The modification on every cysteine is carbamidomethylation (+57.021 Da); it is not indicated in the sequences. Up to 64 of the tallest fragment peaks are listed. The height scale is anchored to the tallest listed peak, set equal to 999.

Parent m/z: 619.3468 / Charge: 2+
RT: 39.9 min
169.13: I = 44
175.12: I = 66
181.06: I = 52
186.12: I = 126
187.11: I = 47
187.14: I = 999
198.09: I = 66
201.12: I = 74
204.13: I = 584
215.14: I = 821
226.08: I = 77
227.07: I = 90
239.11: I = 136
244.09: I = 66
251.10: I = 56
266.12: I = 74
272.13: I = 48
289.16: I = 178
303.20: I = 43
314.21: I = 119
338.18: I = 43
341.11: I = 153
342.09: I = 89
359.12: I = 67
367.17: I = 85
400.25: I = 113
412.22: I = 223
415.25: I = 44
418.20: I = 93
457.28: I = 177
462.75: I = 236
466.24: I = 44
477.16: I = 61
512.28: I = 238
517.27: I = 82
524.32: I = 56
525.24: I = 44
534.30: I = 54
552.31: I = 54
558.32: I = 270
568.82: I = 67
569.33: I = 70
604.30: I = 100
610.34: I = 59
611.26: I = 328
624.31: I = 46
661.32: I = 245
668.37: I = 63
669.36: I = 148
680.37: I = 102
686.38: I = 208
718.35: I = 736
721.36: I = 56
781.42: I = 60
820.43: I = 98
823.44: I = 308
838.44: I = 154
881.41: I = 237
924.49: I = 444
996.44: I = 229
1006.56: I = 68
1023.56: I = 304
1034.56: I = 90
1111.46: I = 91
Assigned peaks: y2-H2O at 186.12, y2-NH3 at 187.11, a2 at 187.14, int(VT) at 201.12, y2 at 204.13, b2 at 215.14, int(TH) at 239.11, int(HQ) at 266.12, y3 at 303.20, b3 at 314.21, int(VTH) at 338.18, int(THQ) at 367.17, y4 at 400.25, y8++ at 412.22, b4 at 415.25, y5 at 457.28, y9++ at 462.75, int(VTHQ) at 466.24, y10++ at 512.28, a5 at 524.32, b5-H2O at 534.30, b5 at 552.31, y6 at 558.32, y11++ at 568.82, prec-H2O++ at 610.34, y7-H2O at 668.37, y7-NH3 at 669.36, b6 at 680.37, y7 at 686.38, b7 at 781.42, b8-H2O at 820.43, y8 at 823.44, b8 at 838.44, y9 at 924.49, a10 at 1006.56, y10 at 1023.56, b10 at 1034.56
Peptide call: TLVTHQTGPVGK [very strong, 99%]
Mods: none
Precursor error: -2.9 ppm
Intensity explained: 66%
Bond coverage: 10 of 11
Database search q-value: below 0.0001
Protein's organism: Ruegeria pomeroyi
Likely co-fragmented peptide: QDDYGGSVENR (2+, m/z 620.26): y1 at 175.12, b2 at 244.09, y2 at 289.16, b3 at 359.12, y3 at 418.20, y4 at 517.27, y5 at 604.30, y6 at 661.32, y7 at 718.35, y8 at 881.41, y9 at 996.44, y10 at 1111.46

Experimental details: The study covers Alteromonas macleodii and Ruegeria pomeroyi DSS-3. Experimental condition: strain: DSS-3; material: cells; medium: acetate. Digestion enzyme: trypsin. MS instrument: Orbitrap Fusion.